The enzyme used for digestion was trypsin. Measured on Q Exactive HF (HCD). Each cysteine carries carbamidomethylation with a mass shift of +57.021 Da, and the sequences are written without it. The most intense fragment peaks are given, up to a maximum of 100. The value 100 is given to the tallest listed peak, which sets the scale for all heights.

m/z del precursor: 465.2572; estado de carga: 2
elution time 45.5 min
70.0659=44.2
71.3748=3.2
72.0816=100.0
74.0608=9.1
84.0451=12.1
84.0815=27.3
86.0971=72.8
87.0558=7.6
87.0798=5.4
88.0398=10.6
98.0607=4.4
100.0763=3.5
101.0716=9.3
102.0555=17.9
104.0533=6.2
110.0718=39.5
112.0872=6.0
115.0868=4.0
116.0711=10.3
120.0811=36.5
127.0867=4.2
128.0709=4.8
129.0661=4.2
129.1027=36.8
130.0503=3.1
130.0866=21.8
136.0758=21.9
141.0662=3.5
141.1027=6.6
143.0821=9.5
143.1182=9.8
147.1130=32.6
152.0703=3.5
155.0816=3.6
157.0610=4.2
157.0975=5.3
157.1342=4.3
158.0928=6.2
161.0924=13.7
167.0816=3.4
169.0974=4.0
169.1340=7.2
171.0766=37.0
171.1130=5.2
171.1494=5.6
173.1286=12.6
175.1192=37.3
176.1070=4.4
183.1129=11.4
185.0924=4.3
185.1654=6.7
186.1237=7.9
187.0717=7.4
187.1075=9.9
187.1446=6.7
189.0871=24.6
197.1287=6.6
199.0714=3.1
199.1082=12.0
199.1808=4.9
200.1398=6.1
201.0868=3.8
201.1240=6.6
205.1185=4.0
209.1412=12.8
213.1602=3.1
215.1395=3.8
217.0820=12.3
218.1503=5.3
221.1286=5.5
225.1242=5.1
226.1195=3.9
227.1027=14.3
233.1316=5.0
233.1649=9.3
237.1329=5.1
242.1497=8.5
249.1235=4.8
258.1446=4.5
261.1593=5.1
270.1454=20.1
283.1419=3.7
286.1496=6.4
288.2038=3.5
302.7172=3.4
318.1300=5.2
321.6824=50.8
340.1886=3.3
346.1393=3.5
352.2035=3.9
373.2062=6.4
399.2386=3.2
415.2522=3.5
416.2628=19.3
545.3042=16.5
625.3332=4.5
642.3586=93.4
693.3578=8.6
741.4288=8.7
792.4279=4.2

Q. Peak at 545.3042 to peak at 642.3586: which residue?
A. The separation is 97.0544, consistent with proline (P) at residue mass 97.0528.

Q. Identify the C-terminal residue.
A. R = arginine.

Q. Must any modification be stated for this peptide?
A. No, none.

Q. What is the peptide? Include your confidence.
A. STVPEIQR
Assignment confidence: firm

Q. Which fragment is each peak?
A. 72.0816 -> imm. V; 642.3586 -> y5; 86.0971 -> imm. L/I; 321.6824 -> y5^2+; 70.0659 -> imm. P; 175.1192 -> y1; 171.0766 -> b2-18; 189.0871 -> b2; 270.1454 -> b3-18; 416.2628 -> y3; 102.0555 -> imm. E; 545.3042 -> y4; 227.1027 -> internal PE; 161.0924 -> a2; 173.1286 -> internal TV-28; 84.0451 -> imm. E-18; 199.1082 -> internal PE-28; 183.1129 -> internal TV-18; 101.0716 -> imm. Q; 74.0608 -> imm. T; 741.4288 -> y6; 242.1497 -> internal IQ; 169.1340 -> internal VP-28; 201.1240 -> internal TV; 197.1287 -> internal VP; 286.1496 -> y2-17; 158.0928 -> y1-17; 112.0872 -> imm. R-17; 625.3332 -> y5-17; 340.1886 -> internal PEI; 399.2386 -> y3-17

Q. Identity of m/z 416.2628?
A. Identity of m/z 416.2628: y3 - the last 3 residues (IQR), charge 1+.